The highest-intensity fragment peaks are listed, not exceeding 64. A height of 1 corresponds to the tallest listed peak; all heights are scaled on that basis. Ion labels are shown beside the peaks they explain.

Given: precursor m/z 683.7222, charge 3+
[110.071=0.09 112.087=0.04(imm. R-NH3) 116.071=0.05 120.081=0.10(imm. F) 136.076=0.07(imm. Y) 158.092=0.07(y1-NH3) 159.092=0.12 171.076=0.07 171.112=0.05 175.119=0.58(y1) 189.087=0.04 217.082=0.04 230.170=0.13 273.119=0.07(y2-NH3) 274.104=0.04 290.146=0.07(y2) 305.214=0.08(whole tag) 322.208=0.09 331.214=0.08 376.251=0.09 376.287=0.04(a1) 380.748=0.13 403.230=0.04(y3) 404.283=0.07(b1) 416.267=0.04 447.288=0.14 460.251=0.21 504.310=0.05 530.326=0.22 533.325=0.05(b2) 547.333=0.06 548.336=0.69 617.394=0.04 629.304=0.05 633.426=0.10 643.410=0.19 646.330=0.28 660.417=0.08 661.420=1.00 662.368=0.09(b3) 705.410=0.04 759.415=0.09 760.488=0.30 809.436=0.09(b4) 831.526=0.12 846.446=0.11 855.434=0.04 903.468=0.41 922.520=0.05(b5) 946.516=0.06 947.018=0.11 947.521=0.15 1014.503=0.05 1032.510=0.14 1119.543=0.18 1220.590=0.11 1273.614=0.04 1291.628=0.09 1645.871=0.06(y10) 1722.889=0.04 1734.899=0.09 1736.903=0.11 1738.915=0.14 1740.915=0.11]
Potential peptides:
- [TMTpro]-VEEFLYEK[TMTpro]LDR 99%
Modified residues: a TMTpro tag on the N-terminus and a TMTpro tag on K8
Mass error: +0.4 ppm
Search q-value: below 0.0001
Taxon: Homo sapiens
Measured neutral mass: 2048.145 Da
Probable co-eluting peptide: [TMTpro]-AATIVATSEGSLWGLDR (3+, m/z 684.37): 447.288 -> b2, 460.251 -> y4, 548.336 -> b3, 646.330 -> y5, 661.420 -> b4, 759.415 -> y6, 760.488 -> b5, 831.526 -> b6, 846.446 -> y7, 903.468 -> y8, 1032.510 -> y9, 1119.543 -> y10, 1220.590 -> y11, 1291.628 -> y12

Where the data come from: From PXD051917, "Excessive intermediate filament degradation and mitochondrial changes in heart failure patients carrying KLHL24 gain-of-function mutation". In terms of species, the sample is from Homo sapiens. Proteolytic enzyme: trypsin. Fragmentation: HCD; instrument: Orbitrap Exploris 480.